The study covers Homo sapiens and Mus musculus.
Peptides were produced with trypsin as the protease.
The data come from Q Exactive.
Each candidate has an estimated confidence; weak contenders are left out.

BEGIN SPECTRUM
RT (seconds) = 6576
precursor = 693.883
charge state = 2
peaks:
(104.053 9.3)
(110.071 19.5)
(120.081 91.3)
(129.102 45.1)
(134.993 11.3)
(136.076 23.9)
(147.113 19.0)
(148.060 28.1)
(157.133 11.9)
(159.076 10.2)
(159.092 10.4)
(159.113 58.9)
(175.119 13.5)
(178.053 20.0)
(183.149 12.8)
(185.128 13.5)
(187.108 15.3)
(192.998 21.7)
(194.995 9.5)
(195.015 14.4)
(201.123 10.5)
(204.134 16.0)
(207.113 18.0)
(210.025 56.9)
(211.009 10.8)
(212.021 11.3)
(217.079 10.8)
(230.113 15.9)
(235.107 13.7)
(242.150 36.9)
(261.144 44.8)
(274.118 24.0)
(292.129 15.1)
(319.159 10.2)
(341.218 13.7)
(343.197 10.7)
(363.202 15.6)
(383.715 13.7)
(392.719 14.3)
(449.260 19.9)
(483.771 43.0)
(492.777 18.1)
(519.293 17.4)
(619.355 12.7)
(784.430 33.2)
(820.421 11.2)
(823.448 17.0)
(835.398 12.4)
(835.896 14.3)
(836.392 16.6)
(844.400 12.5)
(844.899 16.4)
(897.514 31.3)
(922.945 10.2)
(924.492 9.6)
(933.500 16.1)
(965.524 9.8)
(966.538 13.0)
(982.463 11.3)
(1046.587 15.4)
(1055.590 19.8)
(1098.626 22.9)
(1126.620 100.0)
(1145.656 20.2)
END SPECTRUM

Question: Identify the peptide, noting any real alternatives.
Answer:
1. VREAQSLISAAIE 0.99

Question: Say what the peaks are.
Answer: 148.060 is y1 | 230.113 is internal SAA | 261.144 is y2 | 343.197 is internal ISAA | 383.715 is b7-H2O²⁺ | 392.719 is b7²⁺ | 449.260 is b8²⁺ | 483.771 is b9-H2O²⁺ | 492.777 is b9²⁺ | 519.293 is b10-H2O²⁺ | 784.430 is b7 | 897.514 is b8 | 966.538 is b9-H2O | 1055.590 is b10 | 1098.626 is a11 | 1126.620 is b11

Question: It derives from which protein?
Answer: Serine/arginine-rich splicing factor 11 (SRSF11, Q05519, Homo sapiens), residues 226 to 238 (not unique: other genes encoding it, 1).

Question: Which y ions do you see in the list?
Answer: y1 and y2.

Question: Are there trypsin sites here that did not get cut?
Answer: No cut occurred after R2, so the count is 1.